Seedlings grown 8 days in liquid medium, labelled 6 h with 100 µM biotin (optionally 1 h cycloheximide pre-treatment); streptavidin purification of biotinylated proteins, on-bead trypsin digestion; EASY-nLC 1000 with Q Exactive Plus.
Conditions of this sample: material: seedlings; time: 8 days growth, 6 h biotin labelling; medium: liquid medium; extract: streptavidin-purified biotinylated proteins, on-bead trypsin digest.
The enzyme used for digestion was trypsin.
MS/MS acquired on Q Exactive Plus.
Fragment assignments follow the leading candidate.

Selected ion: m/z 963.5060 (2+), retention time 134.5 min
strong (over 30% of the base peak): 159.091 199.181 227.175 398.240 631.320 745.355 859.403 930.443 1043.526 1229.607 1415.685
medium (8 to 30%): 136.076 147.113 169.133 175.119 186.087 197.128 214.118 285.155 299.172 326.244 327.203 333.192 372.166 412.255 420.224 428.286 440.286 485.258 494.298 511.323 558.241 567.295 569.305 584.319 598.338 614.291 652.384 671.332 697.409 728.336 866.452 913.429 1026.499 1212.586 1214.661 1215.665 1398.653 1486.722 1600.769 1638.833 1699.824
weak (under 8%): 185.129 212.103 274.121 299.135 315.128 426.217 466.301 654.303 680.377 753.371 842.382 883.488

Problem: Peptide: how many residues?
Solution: Length: 16 residues.

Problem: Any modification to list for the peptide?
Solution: No, none to report.

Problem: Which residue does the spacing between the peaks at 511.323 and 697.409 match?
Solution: For a gap of 186.086, the match is tryptophan (W), with residue mass 186.079.

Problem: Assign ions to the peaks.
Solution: y1 +K (147.113); y2 +W (333.192); y3 +S (420.224); y5 +PN (631.320); y6 +N (745.355); y7 +N (859.403); y8 +A (930.443); y9 +L (1043.526); y10 +W (1229.607); y11 +W (1415.685); y12 +A (1486.722); y13 +N (1600.769); y14 +V (1699.824); b2 +IL (227.175); b3 +V (326.244); b4 +N (440.286); b5 +A (511.323); b6 +W (697.409); b7 +W (883.488); y5-NH3 (614.291); y6-NH3 (728.336); y7-NH3 (842.382); y9-NH3 (1026.499); y10-NH3 (1212.586); y11-NH3 (1398.653); b5-NH3 (494.298); b6-NH3 (680.377); b7-NH3 (866.452); a2 (199.181); internal-LA (185.129); internal-NA (186.087); internal-NP (212.103); internal-VN (214.118); internal-VNA (285.155); internal-PNS (299.135); internal-LAN (299.172); internal-LVN (327.203); internal-NAW (372.166); internal-LVNA (398.240); immonium W (159.091)

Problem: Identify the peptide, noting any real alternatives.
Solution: ILVNAWWLANNPNSWK
ID confidence: almost certain
Other possibilities: none in contention

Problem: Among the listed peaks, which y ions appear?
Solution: y1, y2, y3, y5, y6, y7, y8, y9, y10, y11, y12, y13 and y14.

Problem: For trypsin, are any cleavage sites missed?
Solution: No missed cleavages.